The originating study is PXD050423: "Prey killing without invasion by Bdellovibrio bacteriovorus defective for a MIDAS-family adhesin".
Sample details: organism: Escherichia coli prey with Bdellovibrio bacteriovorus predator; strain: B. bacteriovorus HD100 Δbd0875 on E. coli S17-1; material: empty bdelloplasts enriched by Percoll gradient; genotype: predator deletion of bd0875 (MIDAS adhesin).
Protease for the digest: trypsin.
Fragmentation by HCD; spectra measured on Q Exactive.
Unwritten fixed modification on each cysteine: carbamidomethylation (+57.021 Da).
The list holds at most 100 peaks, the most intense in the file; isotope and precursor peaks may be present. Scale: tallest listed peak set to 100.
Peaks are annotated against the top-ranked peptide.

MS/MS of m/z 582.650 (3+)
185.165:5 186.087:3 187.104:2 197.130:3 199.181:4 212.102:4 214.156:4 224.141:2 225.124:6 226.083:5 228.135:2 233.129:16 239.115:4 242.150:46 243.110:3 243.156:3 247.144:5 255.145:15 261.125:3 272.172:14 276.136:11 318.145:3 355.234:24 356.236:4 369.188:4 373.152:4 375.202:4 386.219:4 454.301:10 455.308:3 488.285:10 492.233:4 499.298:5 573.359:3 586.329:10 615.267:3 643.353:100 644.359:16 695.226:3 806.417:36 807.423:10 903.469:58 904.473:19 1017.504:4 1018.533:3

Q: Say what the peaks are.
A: 272.172 -> y2 +PR | 386.219 -> y3 +N | 499.298 -> y4 +L | 586.329 -> y5 +S | 643.353 -> y6 +G | 806.417 -> y7 +Y | 903.469 -> y8 +P | 1017.504 -> y9 +N | 242.150 -> b2 +IQ | 355.234 -> b3 +I | 454.301 -> b4 +V | 255.145 -> y2-NH3 | 369.188 -> y3-NH3 | 224.141 -> b2-H2O | 225.124 -> b2-NH3 | 214.156 -> a2 | 212.102 -> internal NP | 228.135 -> internal LN | 233.129 -> internal PY-CO | 243.110 -> internal QN | 247.144 -> internal VF | 261.125 -> internal PY | 276.136 -> internal FQ | 318.145 -> internal PYG | 375.202 -> internal VFQ | 488.285 -> internal QIVF | 243.156 -> b2 M+1 | 356.236 -> b3 M+1 | 455.308 -> b4 M+1 | 644.359 -> y6 M+1 | 807.423 -> y7 M+1 | 904.473 -> y8 M+1

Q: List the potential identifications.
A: IQIVFQNPYGSLNPR 99%

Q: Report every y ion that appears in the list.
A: y2, y3, y4, y5, y6, y7, y8 and y9.

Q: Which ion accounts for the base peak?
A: m/z 643.353: y6, the last 6 residues (GSLNPR), charge 1+.